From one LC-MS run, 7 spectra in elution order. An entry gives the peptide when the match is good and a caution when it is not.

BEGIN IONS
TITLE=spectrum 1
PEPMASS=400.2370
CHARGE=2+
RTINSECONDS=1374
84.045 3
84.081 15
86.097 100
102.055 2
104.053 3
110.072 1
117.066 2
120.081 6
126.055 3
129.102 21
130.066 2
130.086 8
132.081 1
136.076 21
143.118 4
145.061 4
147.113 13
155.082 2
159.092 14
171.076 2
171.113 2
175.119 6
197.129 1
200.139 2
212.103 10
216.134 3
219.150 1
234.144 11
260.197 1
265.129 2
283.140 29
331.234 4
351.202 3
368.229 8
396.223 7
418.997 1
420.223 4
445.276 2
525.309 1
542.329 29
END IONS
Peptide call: SGIPNAIK
Confidence: very strong
Protein match: Nicotinate phosphoribosyltransferase (BG04_3537, A0A0B6ALT8)
Annotated peaks:
imm(K-NH3) 84.081
imm(L/I) 86.097
a(2) 117.066
y(1)-H2O 129.102
y(1)-NH3 130.086
internal GI-CO 143.118
b(2) 145.061
y(1) 147.113
internal GI 171.113
internal PN 212.103
y(2) 260.197
internal PNA 283.140
y(3) 331.234
internal IPNA 396.223
y(4) 445.276
y(5) 542.329

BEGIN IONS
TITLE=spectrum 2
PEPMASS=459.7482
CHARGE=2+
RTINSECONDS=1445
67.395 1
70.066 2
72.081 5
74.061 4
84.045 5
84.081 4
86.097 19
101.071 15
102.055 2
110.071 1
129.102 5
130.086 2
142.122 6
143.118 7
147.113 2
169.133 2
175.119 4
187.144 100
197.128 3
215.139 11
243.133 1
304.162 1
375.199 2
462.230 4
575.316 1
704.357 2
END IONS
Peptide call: TIEISAER
Confidence: very strong
Protein match: Glyceraldehyde-3-phosphate dehydrogenase (gap, A0AAX6BS42)
Annotated peaks:
a(1) 74.061
imm(E-H2O) 84.045
imm(L/I) 86.097
imm(E) 102.055
y(1) 175.119
a(2) 187.144
b(2)-H2O 197.128
b(2) 215.139
internal IE 243.133
y(2) 304.162
y(3) 375.199
y(4) 462.230
y(5) 575.316
y(6) 704.357

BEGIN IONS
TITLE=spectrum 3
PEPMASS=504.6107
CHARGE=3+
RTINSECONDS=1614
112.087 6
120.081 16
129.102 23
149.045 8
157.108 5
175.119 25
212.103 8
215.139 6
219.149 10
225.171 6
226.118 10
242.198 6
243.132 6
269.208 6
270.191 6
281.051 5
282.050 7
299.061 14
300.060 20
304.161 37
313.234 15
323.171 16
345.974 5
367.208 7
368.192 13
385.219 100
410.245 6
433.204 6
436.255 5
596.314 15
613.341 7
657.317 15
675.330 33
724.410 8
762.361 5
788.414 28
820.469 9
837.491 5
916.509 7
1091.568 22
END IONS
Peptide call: RIDPNKLELEER
Confidence: very strong
Protein match: Small ribosomal subunit protein uS5 (rpsE, A0A0B6AGQ3)
Annotated peaks:
imm(R-NH3) 112.087
y(1)-H2O 157.108
y(1) 175.119
internal PN 212.103
internal LE-CO 215.139
a(2) 242.198
internal LE 243.132
b(2) 270.191
y(2) 304.161
b(3)-H2O 367.208
b(3)-NH3 368.192
b(3) 385.219
b(7)-H2O^2 410.245
y(3) 433.204
b(5) 596.314
y(5)-H2O 657.317
y(5) 675.330
b(6) 724.410
y(6) 788.414
b(7)-NH3 820.469
b(7) 837.491
y(7) 916.509

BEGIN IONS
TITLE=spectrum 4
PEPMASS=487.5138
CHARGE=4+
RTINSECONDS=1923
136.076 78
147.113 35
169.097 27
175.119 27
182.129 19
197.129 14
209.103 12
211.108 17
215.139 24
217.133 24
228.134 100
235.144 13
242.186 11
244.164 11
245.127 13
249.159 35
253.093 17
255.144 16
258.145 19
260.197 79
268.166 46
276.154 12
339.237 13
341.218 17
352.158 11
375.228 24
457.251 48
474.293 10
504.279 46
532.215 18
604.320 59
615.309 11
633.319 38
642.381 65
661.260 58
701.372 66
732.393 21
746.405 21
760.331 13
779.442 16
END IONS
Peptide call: IYVDHAATSPIHPAVVEK
Confidence: strong
Protein match: cysteine desulfurase (BG04_1610, A0A0B6AVR7)
Annotated peaks:
imm(Y) 136.076
y(1) 147.113
a(2) 249.159
y(2)-H2O 258.145
internal PAV 268.166
y(2) 276.154
y(3) 375.228
y(4) 474.293
y(6) 642.381
y(7) 779.442
Further peaks fit a co-eluting peptide: MERDEVPFANPR (3+, m/z 487.57): y(1) 175.119, y(4) 457.251, b(4) 532.215, y(5) 604.320, b(5) 661.260, y(6) 701.372, b(6) 760.331

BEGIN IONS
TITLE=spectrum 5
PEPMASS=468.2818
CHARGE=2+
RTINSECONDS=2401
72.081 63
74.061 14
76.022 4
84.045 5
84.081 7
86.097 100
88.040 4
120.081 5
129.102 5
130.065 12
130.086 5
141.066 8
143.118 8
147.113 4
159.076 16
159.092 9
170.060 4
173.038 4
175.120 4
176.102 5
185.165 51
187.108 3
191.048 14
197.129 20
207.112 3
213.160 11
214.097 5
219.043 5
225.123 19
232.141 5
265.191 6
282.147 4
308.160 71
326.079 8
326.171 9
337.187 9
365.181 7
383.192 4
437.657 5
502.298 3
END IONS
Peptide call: VLTTFAGVK
Confidence: strong
Protein match: UDP-N-acetylmuramoylalanine--D-glutamate ligase (murD, A0A0B6AVF9)
Annotated peaks:
imm(V) 72.081
imm(T) 74.061
imm(K-NH3) 84.081
imm(L/I) 86.097
imm(F) 120.081
y(1)-H2O 129.102
y(1)-NH3 130.086
y(1) 147.113
a(2) 185.165
b(2) 213.160

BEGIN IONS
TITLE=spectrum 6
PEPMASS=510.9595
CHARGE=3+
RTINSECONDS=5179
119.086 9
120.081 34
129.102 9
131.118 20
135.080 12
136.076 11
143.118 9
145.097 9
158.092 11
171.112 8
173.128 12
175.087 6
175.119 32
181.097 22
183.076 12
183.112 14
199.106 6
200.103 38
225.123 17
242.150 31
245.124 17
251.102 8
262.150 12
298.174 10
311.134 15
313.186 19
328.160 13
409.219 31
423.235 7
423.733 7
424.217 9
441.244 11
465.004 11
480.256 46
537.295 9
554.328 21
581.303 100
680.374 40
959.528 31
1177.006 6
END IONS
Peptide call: LQAQLPTVVTAFSR
Confidence: very strong
Protein match: Citrate synthase (citZ, A0A0B6AR16)
Annotated peaks:
imm(F) 120.081
y(1)-NH3 158.092
internal PT-CO 171.112
y(1) 175.119
internal PT-H2O 181.097
internal PT 199.106
internal QA 200.103
b(2)-NH3 225.123
b(2) 242.150
y(2)-NH3 245.124
y(2) 262.150
internal PTV 298.174
b(3) 313.186
internal QAQ 328.160
y(3) 409.219
b(4)-H2O 423.235
b(4)-NH3 424.217
b(4) 441.244
y(4) 480.256
b(5) 554.328
y(5) 581.303
y(6) 680.374
y(9)-H2O 959.528

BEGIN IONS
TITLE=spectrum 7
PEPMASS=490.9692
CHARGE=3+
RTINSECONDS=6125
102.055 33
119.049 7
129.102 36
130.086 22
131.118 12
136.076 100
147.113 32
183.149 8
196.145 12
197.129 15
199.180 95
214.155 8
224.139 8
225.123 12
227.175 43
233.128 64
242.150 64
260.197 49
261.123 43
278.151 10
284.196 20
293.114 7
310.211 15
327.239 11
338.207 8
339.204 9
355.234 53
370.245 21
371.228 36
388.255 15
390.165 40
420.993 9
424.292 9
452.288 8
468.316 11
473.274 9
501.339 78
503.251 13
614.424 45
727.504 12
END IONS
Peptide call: LLGAPYELLLQIK
Confidence: weak
Competing matches: LLGAPYELLIQIK (weak)
I/L variants: identical fragment masses.
Annotated peaks (best match):
imm(E) 102.055
y(1)-H2O 129.102
y(1)-NH3 130.086
imm(Y) 136.076
y(1) 147.113
a(2) 199.180
internal LQ-CO 214.155
b(2) 227.175
internal PY-CO 233.128
internal LQ 242.150
y(2) 260.197
internal PY 261.123
b(3) 284.196
internal YE 293.114
a(4) 327.239
internal LGAP 339.204
b(4) 355.234
y(3)-H2O 370.245
y(3)-NH3 371.228
y(3) 388.255
internal PYE 390.165
a(5) 424.292
b(5) 452.288
internal LLLQ 468.316
y(4) 501.339
internal PYEL 503.251
y(5) 614.424
y(6) 727.504

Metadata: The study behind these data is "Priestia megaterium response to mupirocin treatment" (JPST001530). Species sampled: Priestia megaterium NBRC 15308 = ATCC 14581. The study examines the expression of two isoleucyl-tRNA synthetase genes (ileS1, constitutive; ileS2, stress-induced and conferring mupirocin resistance) in Priestia megaterium. Cells were grown under control conditions and with mupirocin, and their proteomes were analysed. Proteomic analysis of Priestia megaterium cells on a Q Exactive mass spectrometer. Conditions of this sample: strain: NBRC 15308 (ATCC 14581). Protease: trypsin. The instrument was Q Exactive.